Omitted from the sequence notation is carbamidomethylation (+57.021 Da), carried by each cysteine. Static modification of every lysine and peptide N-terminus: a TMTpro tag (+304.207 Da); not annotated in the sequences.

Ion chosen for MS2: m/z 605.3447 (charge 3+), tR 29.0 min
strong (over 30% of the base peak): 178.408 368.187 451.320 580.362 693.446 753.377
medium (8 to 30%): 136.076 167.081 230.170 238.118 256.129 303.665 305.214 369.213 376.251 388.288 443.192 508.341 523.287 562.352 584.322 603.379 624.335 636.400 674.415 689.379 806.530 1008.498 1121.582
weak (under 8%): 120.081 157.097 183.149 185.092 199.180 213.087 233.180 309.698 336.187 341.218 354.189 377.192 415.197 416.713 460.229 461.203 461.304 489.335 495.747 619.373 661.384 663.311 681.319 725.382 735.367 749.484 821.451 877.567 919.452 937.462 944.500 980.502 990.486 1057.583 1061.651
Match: AM[Oxidation]TEPSALIEK
Estimated probability: 99%
PTMs: oxidation on M2; Monoisotopic mass: 1813.0152 Da; Bonds covered: 9 of 10; Order taken from the database: P5-S6
What each peak is:
m/z 157.097: internal PS-28
m/z 167.081: internal PS-18
m/z 185.092: internal PS
m/z 238.118: internal PSA-18
m/z 256.129: internal PSA
m/z 305.214: intact tag
m/z 369.213: internal PSAL
m/z 376.251: b1
m/z 451.320: y1
m/z 523.287: b2
m/z 562.352: y2-18
m/z 580.362: y2
m/z 624.335: b3
m/z 689.379: b4-64
m/z 693.446: y3
m/z 725.382: a4
m/z 735.367: b4-18
m/z 753.377: b4
m/z 806.530: y4
m/z 877.567: y5
m/z 919.452: b6-18
m/z 937.462: b6
m/z 944.500: b7-64
m/z 980.502: a7
m/z 990.486: b7-18
m/z 1008.498: b7
m/z 1057.583: b8-64
m/z 1061.651: y7
m/z 1121.582: b8

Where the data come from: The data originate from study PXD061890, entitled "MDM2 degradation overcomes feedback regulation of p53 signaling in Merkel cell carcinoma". Sample source (organism): Homo sapiens. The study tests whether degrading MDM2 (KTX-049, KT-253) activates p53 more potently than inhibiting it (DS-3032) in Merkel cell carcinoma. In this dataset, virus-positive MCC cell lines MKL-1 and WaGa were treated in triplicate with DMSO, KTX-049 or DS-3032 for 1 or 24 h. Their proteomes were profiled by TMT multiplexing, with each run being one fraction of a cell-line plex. The proteins were cleaved with trypsin. The mass spectrometer used was Orbitrap Fusion Lumos, with HCD as the fragmentation method.